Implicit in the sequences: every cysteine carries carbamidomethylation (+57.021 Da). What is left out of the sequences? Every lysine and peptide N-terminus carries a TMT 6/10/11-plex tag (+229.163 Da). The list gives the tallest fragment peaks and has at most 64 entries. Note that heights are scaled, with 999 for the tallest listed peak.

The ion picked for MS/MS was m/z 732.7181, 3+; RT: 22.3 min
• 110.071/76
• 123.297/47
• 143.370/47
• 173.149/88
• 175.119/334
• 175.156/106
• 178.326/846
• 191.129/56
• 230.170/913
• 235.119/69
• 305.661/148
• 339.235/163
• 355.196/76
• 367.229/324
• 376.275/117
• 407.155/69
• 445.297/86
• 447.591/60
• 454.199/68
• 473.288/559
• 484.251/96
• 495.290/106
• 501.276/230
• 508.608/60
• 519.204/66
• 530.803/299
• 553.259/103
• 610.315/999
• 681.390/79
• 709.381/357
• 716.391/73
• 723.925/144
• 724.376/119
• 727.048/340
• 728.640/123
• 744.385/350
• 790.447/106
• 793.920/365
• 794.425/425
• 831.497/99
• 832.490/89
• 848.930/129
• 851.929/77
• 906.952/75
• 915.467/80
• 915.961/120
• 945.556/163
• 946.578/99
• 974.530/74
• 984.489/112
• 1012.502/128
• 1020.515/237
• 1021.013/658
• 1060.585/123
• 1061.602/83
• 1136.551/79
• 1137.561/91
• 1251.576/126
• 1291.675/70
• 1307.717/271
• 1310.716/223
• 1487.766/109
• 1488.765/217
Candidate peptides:
- HQDVPSQDDSKPTQR, 0.99
Mods: only the fixed ones
Formula: C86[13C]8H152N26[15N]2O32
Monoisotopic mass: 2195.1337 Da
Bond coverage: 8 of 14
From protein: L-aminoadipate-semialdehyde dehydrogenase-phosphopantetheinyl transferase (AASDHPPT, Q9NRN7)
Species: Homo sapiens
Residues the ladder does not order: P5-D8, S10-K11, P12-Q14
Peaks accounted for:
ion	m/z
Imm-H	110.071
y1	175.119
intact tag	230.170
b3(2+)	305.661
a1	339.235
b4(2+)	355.196
b1	367.229
internal-SK	445.297
y6(2+)	473.288
y4-NH3	484.251
b2	495.290
y4	501.276
y7(2+)	530.803
b3	610.315
a4	681.390
b4	709.381
p-NH3(3+)	727.048
y11(2+)	744.385
y12(2+)	793.920
y12(2+) 13C	794.425
y14-NH3(2+)	906.952
y14(2+)	915.467
y14(2+) 13C	915.961
y6	945.556
y7	1060.585
b8	1136.551
b8 13C	1137.561
b9	1251.576
y11	1487.766

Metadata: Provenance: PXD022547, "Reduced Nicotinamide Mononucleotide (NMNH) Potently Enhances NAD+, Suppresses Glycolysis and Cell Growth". Biological source: Homo sapiens. Sample details: material: cultured cells. The proteins had been digested by trypsin. Instrument and fragmentation method: Orbitrap Fusion Lumos, HCD.